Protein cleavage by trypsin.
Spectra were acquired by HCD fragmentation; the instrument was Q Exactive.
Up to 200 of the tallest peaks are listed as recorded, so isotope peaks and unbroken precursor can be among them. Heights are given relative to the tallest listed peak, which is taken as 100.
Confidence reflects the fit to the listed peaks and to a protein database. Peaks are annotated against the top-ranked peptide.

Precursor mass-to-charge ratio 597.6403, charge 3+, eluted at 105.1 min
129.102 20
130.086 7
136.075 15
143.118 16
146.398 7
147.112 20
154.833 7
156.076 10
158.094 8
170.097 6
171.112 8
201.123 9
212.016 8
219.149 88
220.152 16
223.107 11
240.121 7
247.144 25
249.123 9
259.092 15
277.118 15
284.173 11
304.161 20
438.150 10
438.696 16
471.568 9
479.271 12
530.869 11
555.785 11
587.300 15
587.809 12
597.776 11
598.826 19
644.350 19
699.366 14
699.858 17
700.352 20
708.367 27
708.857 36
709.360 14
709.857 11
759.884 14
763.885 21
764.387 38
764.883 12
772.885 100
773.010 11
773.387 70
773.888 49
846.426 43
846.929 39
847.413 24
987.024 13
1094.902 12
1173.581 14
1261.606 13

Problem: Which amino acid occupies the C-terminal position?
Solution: Lysine (K).

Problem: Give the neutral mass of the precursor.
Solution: The neutral mass is 1789.899 Da, from (m/z − 1.00728) × 3.

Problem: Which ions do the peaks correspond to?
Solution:
y1	147.11
y2	284.17
y7^2+	479.27
y9	1173.58
y9^2+	587.30
y11^2+	708.37
y12^2+	772.89
y13^2+	846.43
b2	247.14
y1-H2O	129.10
y1-NH3	130.09
y11-H2O^2+	699.37
y11-NH3^2+	699.86
y12-H2O^2+	763.89
y12-NH3^2+	764.39
a2	219.15
FE-CO internal	249.12
EE internal	259.09
FE internal	277.12
a2 isotope	220.15
y12-NH3^2+ isotope	764.88
y12^2+ isotope	773.39
y12^2+ 2nd isotope	773.89
y13^2+ isotope	846.93

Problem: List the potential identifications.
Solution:
- VFEELTDIERQFHK, probability 99%

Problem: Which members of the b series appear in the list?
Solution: b2.

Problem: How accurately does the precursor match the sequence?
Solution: Since the calculated m/z is 597.6406, the error works out to -0.5 ppm.

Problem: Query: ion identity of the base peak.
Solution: The peak at m/z 772.885 is the ion y12^2+, which here means the last 12 residues (EELTDIERQFHK), charge 2+.

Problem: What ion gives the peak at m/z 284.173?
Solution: The peak at m/z 284.173 is y2: the last 2 residues (HK), charge 1+.